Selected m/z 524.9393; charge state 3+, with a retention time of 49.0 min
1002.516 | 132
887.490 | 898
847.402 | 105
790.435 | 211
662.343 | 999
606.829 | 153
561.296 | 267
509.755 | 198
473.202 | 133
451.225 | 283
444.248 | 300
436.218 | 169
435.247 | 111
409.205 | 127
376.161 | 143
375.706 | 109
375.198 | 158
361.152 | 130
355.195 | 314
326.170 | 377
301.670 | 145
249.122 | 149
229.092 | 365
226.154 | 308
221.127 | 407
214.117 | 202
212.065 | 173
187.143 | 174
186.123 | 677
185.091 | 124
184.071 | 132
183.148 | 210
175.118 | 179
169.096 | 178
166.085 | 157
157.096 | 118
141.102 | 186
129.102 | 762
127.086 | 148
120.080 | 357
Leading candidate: NVM[Oxidation]PLDPKTGEVTR (very strong)
Mods: oxidation on M3
Monoisotopic mass: 1571.7977 Da
Error: -1.1 ppm
Share of listed intensity explained: 48%
Cleavages seen: 8 of 13
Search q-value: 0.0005
From protein: Large ribosomal subunit protein uL24 (rplX, P0CI78)
Precursor neutral mass: 1571.796 Da
Cleavage: one end was not made by the enzyme
Interpreted peaks:
mz,ion
175.118,y1
186.123,a2
214.117,b2
226.154,int(PK)
326.170,int(PLD)
361.152,b3
435.247,y8-H2O^2
444.248,y8^2
473.202,int(M[Oxidation]PLD)
561.296,y5
606.829,y11^2
662.343,y6
790.435,y7
887.490,y8
1002.516,y9

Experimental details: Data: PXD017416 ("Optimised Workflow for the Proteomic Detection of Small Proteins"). Sample: Bacillus subtilis subsp. subtilis str. 168. The sample: strain: 168 trp+; material: cells (intracellular proteins); extract: Lys-C digest; method: Q Exactive, HCD. Fragmentation: HCD.